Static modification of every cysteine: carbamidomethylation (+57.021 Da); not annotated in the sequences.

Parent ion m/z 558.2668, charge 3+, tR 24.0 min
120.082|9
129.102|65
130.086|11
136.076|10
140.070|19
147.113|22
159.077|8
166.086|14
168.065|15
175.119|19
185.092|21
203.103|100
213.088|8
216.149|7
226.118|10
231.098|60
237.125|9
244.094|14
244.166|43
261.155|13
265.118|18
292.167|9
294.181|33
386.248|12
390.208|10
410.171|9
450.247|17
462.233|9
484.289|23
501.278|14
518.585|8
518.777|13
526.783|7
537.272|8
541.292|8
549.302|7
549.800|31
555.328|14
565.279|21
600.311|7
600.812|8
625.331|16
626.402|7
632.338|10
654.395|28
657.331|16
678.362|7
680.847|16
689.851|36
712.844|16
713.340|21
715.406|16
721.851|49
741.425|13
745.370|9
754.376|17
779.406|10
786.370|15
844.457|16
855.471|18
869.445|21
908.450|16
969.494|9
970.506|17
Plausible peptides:
- TEENYKETIDKM[+15.9949]R	0.99
Modified residues: oxidation on M12 | Theoretical neutral mass: 1671.7774 Da | Error: +0.7 ppm | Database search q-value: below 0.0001 | Taxon: Ectocarpus siliculosus | Precursor neutral mass: 1671.779 Da
Ion assignments: y1 at 175.119, y3 at 450.247, y4 at 565.279, y5 at 678.362, y6 at 779.406, y6 2+ at 390.208, y7 at 908.450, y8 2+ at 518.777, y9 2+ at 600.311, y10 2+ at 657.331, y11 2+ at 721.851, y12 2+ at 786.370, b2 at 231.098, y3-CH4SO at 386.248, y4-CH4SO at 501.278, y6-CH4SO at 715.406, y7-CH4SO at 844.457, y10-CH4SO 2+ at 625.331, y11-CH4SO 2+ at 689.851, y11-H2O 2+ at 712.844, y11-NH3 2+ at 713.340, y12-CH4SO 2+ at 754.376, b2-H2O at 213.088, a2 at 203.103, immonium Y at 136.076, y9 2+ isotope at 600.812

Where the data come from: Sample from Ectocarpus siliculosus. The sample: strain: Ec32; material: histones from isolated nuclei; extract: acid-extracted histones, SDS-PAGE gel band, protease digest. Proteolysis was carried out with trypsin. These are HCD spectra acquired on Q Exactive HF-X.